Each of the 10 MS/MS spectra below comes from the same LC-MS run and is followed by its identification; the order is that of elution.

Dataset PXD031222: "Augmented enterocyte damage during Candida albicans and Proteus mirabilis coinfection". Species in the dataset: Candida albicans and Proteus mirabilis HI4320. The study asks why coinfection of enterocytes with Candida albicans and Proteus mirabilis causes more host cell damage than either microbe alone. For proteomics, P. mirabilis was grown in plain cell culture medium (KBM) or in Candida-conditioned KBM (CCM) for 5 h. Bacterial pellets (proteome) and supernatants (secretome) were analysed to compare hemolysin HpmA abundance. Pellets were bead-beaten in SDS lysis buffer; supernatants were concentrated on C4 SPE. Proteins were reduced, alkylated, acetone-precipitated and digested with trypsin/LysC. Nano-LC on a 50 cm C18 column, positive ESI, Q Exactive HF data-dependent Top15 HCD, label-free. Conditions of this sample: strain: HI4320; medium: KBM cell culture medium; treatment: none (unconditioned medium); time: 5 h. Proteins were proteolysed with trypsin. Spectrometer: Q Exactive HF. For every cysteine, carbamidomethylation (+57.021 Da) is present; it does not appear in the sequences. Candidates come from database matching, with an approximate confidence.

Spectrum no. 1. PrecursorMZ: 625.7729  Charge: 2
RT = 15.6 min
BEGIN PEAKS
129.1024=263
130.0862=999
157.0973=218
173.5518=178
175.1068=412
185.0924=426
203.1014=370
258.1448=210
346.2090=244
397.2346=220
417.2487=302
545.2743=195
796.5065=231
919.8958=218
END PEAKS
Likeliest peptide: TTEEDEEAAQK
Probability correct: 90%
Alternative assignments: none in contention
Interpreted peaks: y1-18 = 129.1024, y1-17 = 130.0862, a2 = 175.1068, b2-18 = 185.0924, b2 = 203.1014, y2-17 = 258.1448, y3 = 346.2090, y4 = 417.2487

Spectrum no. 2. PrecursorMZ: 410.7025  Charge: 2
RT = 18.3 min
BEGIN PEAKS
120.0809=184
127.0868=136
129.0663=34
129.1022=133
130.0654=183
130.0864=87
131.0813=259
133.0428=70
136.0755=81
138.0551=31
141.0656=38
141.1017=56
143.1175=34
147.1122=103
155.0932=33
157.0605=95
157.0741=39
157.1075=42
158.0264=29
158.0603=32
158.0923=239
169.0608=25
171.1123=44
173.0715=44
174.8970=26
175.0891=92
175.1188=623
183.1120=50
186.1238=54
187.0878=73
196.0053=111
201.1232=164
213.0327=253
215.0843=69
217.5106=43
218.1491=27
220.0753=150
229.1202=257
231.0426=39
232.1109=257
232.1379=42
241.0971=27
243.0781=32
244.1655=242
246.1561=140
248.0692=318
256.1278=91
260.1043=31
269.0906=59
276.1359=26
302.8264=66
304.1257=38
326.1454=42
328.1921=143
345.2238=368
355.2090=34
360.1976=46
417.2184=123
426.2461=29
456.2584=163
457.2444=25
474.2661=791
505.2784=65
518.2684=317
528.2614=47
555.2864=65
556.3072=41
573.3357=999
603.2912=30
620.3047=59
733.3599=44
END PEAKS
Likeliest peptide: SCVEVAR
Probability correct: 99%
Alternative assignments: none in contention
Interpreted peaks: C(cam) immonium = 133.0428, internal-VA-28 = 143.1175, y1-18 = 157.1075, y1-17 = 158.0923, internal-VA = 171.1123, y1 = 175.1188, a2 = 220.0753, y4-17^2 = 229.1202, internal-CV-28 = 232.1109, y2 = 246.1561, b2 = 248.0692, internal-CV = 260.1043, y3 = 345.2238, y4-18 = 456.2584, y4-17 = 457.2444, y4 = 474.2661, y5-17 = 556.3072, y5 = 573.3357, y6 = 733.3599

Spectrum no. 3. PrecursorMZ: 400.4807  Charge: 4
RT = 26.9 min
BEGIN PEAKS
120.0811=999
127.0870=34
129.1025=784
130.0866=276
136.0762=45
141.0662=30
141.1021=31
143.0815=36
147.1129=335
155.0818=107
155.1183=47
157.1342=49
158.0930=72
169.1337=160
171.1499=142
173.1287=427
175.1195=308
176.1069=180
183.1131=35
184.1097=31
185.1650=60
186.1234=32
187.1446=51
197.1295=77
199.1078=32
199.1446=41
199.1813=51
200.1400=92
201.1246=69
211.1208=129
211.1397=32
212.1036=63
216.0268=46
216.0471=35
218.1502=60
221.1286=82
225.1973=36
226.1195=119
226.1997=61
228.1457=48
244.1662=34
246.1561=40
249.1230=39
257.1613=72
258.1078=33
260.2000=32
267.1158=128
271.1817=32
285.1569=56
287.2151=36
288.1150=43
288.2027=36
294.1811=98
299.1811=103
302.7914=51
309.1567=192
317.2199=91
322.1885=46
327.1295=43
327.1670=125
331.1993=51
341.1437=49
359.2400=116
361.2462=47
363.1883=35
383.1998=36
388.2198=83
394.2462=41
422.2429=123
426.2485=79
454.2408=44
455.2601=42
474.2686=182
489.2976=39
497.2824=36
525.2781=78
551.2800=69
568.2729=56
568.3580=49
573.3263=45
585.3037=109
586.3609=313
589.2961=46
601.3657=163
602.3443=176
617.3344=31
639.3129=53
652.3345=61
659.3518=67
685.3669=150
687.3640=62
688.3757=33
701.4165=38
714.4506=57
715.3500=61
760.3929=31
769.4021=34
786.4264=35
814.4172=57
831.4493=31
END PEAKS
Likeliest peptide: AARPENFVKPGATIK
Probability correct: 99%
Alternative assignments: none in contention
Interpreted peaks: F immonium = 120.0811, y1-18 = 129.1025, y1-17 = 130.0866, b2 = 143.0815, y1 = 147.1129, internal-PGA = 226.1195, y2 = 260.2000, b3 = 299.1811, internal-PGAT = 327.1670, internal-PEN = 341.1437, y3 = 361.2462, internal-ARPE = 454.2408, y5 = 489.2976, a5 = 497.2824, b5 = 525.2781, y6 = 586.3609, y11^2 = 602.3443, b6 = 639.3129, y7 = 714.4506

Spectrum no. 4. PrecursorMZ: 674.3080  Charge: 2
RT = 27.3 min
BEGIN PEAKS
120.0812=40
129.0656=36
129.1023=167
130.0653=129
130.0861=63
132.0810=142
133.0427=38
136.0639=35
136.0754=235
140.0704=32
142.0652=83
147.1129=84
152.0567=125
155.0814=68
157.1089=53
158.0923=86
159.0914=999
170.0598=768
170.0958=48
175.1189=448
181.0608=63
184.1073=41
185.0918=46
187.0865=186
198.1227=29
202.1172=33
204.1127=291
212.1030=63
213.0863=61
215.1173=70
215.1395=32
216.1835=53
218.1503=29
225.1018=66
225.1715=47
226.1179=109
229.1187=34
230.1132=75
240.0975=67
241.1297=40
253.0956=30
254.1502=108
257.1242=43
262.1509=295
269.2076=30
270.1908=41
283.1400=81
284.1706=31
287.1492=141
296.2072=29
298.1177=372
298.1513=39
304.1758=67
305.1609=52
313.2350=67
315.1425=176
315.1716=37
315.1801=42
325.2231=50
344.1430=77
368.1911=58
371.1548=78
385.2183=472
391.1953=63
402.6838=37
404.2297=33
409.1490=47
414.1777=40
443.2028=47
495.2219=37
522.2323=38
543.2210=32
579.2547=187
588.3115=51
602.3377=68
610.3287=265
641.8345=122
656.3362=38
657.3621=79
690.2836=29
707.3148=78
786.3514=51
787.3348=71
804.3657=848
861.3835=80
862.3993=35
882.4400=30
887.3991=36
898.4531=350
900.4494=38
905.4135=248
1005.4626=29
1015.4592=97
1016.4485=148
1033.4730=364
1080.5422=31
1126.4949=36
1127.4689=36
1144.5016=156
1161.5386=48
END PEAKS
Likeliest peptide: WQQTPQGMESR
Probability correct: 99%
Alternative assignments: none in contention
Interpreted peaks: y1-18 = 157.1089, y1-17 = 158.0923, W immonium = 159.0914, y1 = 175.1189, internal-PQ-28 = 198.1227, internal-QT-28 = 202.1172, internal-QT-18 = 212.1030, internal-PQ = 226.1179, internal-QT = 230.1132, internal-QQ = 257.1242, y2 = 262.1509, internal-PQG = 283.1400, a2 = 287.1492, b2-17 = 298.1177, b2 = 315.1425, y3 = 391.1953, y7^2 = 402.6838, internal-PQGM = 414.1777, b3 = 443.2028, y4 = 522.2323, internal-PQGME = 543.2210, y5 = 579.2547, y6-17 = 690.2836, y6 = 707.3148, y7-18 = 786.3514, y7-17 = 787.3348, y7 = 804.3657, y8-18 = 887.3991, y8 = 905.4135, y9-18 = 1015.4592, y9-17 = 1016.4485, y9 = 1033.4730, y10-17 = 1144.5016, y10 = 1161.5386

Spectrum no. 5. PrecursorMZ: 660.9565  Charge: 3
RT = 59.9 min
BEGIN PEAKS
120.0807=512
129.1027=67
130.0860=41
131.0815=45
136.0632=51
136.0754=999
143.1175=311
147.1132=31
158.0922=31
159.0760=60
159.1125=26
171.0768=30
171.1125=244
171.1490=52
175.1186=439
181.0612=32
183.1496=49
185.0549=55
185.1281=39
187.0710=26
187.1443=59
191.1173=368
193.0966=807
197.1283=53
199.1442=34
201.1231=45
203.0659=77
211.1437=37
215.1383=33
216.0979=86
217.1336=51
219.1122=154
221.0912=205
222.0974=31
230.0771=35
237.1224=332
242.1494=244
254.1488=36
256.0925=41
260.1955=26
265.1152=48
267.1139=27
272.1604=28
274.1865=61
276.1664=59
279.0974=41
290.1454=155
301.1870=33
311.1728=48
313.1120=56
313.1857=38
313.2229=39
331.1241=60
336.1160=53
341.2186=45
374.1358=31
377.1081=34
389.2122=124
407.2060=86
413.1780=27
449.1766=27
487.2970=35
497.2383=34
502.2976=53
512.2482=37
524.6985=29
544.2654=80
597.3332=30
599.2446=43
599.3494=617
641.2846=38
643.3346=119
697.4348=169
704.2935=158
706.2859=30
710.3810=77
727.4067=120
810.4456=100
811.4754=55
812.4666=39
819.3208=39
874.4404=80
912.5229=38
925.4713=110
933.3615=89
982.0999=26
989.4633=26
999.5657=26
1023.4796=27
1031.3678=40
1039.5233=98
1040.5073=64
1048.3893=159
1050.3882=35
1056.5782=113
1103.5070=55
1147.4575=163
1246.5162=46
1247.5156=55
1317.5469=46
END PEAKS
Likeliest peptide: GYDSAGLAVVDNDCHMTR
Probability correct: 99%
Alternative assignments: none in contention
Interpreted peaks: Y immonium = 136.0754, y1-17 = 158.0922, y1 = 175.1186, a2 = 193.0966, internal-SAG = 216.0979, b2 = 221.0912, internal-AGL = 242.1494, y2 = 276.1664, internal-AGLA = 313.1857, internal-DSAG = 331.1241, b3 = 336.1160, internal-GLAV = 341.2186, y3 = 407.2060, y8^2 = 524.6985, y4 = 544.2654, y5 = 704.2935, y6 = 819.3208, y7 = 933.3615, y8-17 = 1031.3678, y8 = 1048.3893, y9 = 1147.4575, y10 = 1246.5162, y10 isotope = 1247.5156
Probable second peptide in the scan: AFNDM(ox)QPIVDR (2+, m/z 661.32): b2 = 219.1122, y2 = 290.1454, y3 = 389.2122, y4 = 502.2976, y5 = 599.3494, y6 = 727.4067, y7 = 874.4404, y8 = 989.4633, y9 = 1103.5070

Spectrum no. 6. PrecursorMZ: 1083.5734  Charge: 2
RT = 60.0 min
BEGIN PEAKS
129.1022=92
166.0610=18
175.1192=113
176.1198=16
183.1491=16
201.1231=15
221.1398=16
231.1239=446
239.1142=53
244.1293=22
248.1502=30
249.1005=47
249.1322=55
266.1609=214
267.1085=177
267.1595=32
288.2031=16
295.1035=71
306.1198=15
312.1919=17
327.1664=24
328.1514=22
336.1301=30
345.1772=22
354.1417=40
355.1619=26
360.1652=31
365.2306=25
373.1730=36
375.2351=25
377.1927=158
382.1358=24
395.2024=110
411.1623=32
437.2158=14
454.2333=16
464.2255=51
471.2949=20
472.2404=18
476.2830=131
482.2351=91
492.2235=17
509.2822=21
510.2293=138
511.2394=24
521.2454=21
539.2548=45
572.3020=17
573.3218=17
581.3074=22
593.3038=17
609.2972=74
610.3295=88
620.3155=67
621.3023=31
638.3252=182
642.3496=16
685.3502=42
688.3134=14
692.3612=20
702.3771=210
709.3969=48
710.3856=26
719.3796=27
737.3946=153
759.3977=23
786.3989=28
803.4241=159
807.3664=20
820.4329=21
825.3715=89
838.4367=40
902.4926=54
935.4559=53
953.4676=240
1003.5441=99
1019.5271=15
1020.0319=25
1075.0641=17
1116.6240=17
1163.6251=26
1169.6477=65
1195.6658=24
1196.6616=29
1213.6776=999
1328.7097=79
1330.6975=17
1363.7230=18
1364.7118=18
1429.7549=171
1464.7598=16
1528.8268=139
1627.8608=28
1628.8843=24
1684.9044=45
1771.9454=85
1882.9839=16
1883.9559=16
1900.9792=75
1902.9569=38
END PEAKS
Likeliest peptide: KHESGVVTDPITVTPETSLR
Probability correct: 99%
Alternative assignments: none in contention
Interpreted peaks: y1 = 175.1192, internal-VT = 201.1231, internal-HE-28 = 239.1142, internal-SGV = 244.1293, b2-18 = 248.1502, internal-HE-18 = 249.1005, b2-17 = 249.1322, b2 = 266.1609, internal-HE = 267.1085, y2 = 288.2031, internal-PIT = 312.1919, internal-TPE = 328.1514, internal-HES-18 = 336.1301, internal-HES = 354.1417, internal-ESGV = 373.1730, y3 = 375.2351, b3-18 = 377.1927, b3 = 395.2024, internal-HESG = 411.1623, b4-18 = 464.2255, y4 = 476.2830, b4 = 482.2351, b5-18 = 521.2454, b5 = 539.2548, a6 = 610.3295, b6-18 = 620.3155, b6-17 = 621.3023, b6 = 638.3252, y6-17 = 685.3502, y6 = 702.3771, a7 = 709.3969, b7-18 = 719.3796, b7 = 737.3946, y7-17 = 786.3989, y7 = 803.4241, b8-18 = 820.4329, b8 = 838.4367, y8 = 902.4926, b9-18 = 935.4559, b9 = 953.4676, y9 = 1003.5441, y19^2 = 1019.5271, y19^2 isotope = 1020.0319, precursor-17^2 = 1075.0641, y10 = 1116.6240, y11-18 = 1195.6658, y11-17 = 1196.6616, y11 = 1213.6776, y12 = 1328.7097, b13 = 1363.7230, y13 = 1429.7549, b14 = 1464.7598, y14 = 1528.8268, y16 = 1684.9044, y17 = 1771.9454, y18-18 = 1882.9839, y18-17 = 1883.9559, y18 = 1900.9792

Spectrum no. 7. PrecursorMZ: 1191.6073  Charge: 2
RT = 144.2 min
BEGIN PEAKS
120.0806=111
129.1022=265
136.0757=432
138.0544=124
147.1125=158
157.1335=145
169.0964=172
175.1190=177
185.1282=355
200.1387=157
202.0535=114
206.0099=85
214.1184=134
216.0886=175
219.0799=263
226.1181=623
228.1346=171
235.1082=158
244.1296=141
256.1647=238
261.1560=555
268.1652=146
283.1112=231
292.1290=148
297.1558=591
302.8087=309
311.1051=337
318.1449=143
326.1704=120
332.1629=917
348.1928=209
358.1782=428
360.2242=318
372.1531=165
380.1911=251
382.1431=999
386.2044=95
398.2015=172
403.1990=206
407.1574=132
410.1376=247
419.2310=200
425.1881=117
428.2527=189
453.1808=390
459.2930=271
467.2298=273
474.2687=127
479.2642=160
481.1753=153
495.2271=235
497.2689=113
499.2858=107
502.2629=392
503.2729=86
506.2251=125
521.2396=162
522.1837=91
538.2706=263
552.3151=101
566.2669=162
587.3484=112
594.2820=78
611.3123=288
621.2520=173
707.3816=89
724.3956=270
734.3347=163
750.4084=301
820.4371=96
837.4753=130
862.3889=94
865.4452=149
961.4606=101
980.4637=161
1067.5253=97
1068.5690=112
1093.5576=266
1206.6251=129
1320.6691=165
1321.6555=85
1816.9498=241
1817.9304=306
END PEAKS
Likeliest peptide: LAM(ox)YAPQATVNIIDDYQVVNK
Probability correct: 99%
Alternative assignments: none in contention
Interpreted peaks: y1-18 = 129.1022, Y immonium = 136.0757, y1 = 147.1125, a2 = 157.1335, b2 = 185.1282, y2-17 = 244.1296, y2 = 261.1560, b3-64 = 268.1652, internal-APQ = 297.1558, b3 = 332.1629, y3 = 360.2242, internal-AM(ox)Y = 382.1431, internal-ATVN = 386.2044, internal-PQAT = 398.2015, internal-DYQ = 407.1574, internal-TVNI = 428.2527, internal-AM(ox)YA = 453.1808, y4 = 459.2930, a4 = 467.2298, b4 = 495.2271, internal-PQATV = 497.2689, b5-64 = 502.2629, internal-DYQV = 506.2251, internal-DDYQ = 522.1837, a5 = 538.2706, b5 = 566.2669, y5 = 587.3484, internal-PQATVN = 611.3123, y6 = 750.4084, y7 = 865.4452, y8 = 980.4637, y9 = 1093.5576, y10 = 1206.6251, y11 = 1320.6691, y16 = 1816.9498

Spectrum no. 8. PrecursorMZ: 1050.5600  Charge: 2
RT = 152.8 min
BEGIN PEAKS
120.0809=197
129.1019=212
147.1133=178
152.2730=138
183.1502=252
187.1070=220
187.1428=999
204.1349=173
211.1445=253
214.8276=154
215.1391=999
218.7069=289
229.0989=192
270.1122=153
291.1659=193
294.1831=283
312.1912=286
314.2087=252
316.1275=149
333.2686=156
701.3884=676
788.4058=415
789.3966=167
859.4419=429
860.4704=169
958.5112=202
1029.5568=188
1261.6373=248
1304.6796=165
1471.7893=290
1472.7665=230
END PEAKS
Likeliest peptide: TLVSPMPLTMAVASPELASGK
Probability correct: 99%
Alternative assignments: none in contention
Interpreted peaks: y1-18 = 129.1019, y1 = 147.1133, internal-PL-28 = 183.1502, y2-17 = 187.1070, a2 = 187.1428, y2 = 204.1349, internal-PL = 211.1445, b2 = 215.1391, internal-PM = 229.0989, y3 = 291.1659, internal-PLT-18 = 294.1831, internal-PLT = 312.1912, b3 = 314.2087, y7 = 701.3884, y8 = 788.4058, y9 = 859.4419, y10 = 958.5112, y11 = 1029.5568, y13 = 1261.6373, y15 = 1471.7893

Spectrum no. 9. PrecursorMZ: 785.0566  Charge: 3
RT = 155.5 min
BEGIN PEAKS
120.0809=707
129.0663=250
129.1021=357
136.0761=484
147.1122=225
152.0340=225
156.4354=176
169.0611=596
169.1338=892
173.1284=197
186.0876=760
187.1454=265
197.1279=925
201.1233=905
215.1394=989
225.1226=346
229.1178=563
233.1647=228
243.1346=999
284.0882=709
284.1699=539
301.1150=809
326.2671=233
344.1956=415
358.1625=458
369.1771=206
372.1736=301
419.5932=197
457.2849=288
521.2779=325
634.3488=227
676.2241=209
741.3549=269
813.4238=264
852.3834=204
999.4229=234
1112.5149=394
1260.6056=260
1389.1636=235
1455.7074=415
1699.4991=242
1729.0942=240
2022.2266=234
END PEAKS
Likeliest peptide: GQDLEIELPVFLEEAQEEHK
Probability correct: 90%
Alternative assignments: none in contention
Interpreted peaks: F immonium = 120.0809, y1-18 = 129.1021, y1 = 147.1122, b2-17 = 169.0611, b2 = 186.0876, b3-17 = 284.0882, y2 = 284.1699, b3 = 301.1150, internal-PVF = 344.1956, internal-DLE = 358.1625, internal-EIE = 372.1736, y6 = 741.3549, y7-18 = 852.3834, y8 = 999.4229, y9 = 1112.5149, y12 = 1455.7074

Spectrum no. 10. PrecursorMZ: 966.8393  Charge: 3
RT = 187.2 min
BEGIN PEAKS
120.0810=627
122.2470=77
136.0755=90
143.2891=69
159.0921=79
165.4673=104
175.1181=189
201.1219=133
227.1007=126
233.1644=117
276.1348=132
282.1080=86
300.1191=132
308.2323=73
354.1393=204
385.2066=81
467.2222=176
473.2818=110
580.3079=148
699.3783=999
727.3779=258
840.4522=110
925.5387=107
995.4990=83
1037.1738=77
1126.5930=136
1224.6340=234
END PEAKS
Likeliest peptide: TDHILFIASGAFQVSSPSDLIPELQGR
Probability correct: 90%
Alternative assignments: none in contention
Interpreted peaks: F immonium = 120.0810, y1 = 175.1181, internal-PE = 227.1007, internal-FQ = 276.1348, internal-PSD-18 = 282.1080, internal-PSD = 300.1191, b3 = 354.1393, b4 = 467.2222, y4 = 473.2818, b5 = 580.3079, y6 = 699.3783, b6 = 727.3779, b7 = 840.4522, y8 = 925.5387, b11 = 1126.5930, y11 = 1224.6340